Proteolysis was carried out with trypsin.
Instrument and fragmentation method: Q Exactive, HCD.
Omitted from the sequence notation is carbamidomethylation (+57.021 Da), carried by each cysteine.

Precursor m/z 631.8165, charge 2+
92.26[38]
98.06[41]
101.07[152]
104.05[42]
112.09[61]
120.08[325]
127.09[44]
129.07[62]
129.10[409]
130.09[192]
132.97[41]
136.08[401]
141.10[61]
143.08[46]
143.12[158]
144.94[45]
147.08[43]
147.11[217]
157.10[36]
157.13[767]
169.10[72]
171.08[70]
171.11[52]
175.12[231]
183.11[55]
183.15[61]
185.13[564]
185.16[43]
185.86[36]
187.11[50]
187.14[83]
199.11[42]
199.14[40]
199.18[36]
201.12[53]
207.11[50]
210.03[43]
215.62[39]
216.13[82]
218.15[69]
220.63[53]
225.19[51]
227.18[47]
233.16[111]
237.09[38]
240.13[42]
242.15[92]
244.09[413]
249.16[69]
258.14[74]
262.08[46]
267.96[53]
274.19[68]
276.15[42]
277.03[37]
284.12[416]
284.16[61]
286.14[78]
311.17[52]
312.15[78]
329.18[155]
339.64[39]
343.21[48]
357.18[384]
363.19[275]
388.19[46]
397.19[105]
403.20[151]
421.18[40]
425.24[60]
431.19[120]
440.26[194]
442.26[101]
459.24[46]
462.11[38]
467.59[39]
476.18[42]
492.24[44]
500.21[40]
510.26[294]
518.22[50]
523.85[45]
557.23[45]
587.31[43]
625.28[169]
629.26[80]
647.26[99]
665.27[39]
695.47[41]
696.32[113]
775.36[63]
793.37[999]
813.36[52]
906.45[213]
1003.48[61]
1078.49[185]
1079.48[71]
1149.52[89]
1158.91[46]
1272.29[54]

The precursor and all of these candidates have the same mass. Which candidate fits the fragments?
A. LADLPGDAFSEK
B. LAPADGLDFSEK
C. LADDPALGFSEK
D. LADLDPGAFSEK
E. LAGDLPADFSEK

E (LAGDLPADFSEK).

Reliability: 0.99
Matched peaks: 147.11 is y1+; 276.15 is y2+; 363.19 is y3+; 510.26 is y4+; 625.28 is y5+; 696.32 is y6+; 793.37 is y7+; 397.19 is y7++; 906.45 is y8+; 1078.49 is y10+; 1149.52 is y11+; 185.13 is b2+; 242.15 is b3+; 357.18 is b4+; 129.10 is y1-H2O+; 130.09 is y1-NH3+; 258.14 is y2-H2O+; 492.24 is y4-H2O+; 775.36 is y7-H2O+; 388.19 is y7-H2O++; 1003.48 is y9-H2O+; 157.13 is a2+; 329.18 is a4+; 101.07 is AG-CO internal; 129.07 is AG internal; 141.10 is PA-CO internal; 169.10 is PA internal; 244.09 is AGD internal; 284.12 is PAD internal; 286.14 is GDL internal; 431.19 is PADF internal; 647.26 is PADFSE internal; 120.08 is Imm-F